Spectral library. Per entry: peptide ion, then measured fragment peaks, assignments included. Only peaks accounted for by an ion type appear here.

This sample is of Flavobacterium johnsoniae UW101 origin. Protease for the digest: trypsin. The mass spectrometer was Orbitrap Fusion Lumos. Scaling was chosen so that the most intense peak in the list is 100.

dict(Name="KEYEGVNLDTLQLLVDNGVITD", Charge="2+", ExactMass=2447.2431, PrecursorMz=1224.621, msms={
    1503.759: (61, "b13+"),
    1390.679: (85, "b12+"),
    1263.620: (52, "b11+ iso1"),
    1262.617: (51, "b11+"),
    1149.538: (38, "b10+"),
    1131.533: (30, "b10-H2O+"),
    1048.492: (90, "b9+"),
    1001.502: (31, "b18++"),
    933.461: (55, "b8+"),
    752.385: (46, "b13++"),
    706.339: (97, "b6+"),
    600.302: (28, "y6-H2O+"),
    550.246: (32, "b4+"),
    421.206: (32, "b3+"),
    386.165: (100, "int(VDNG)"),
    355.232: (26, "int(LQL)"),
    330.164: (20, "y3-H2O+"),
    287.097: (79, "int(DNG)"),
    271.139: (87, "int(GVN)"),
    240.133: (32, "b2-H2O+"),
    235.091: (64, "y2+")
})
P(correct): 0.99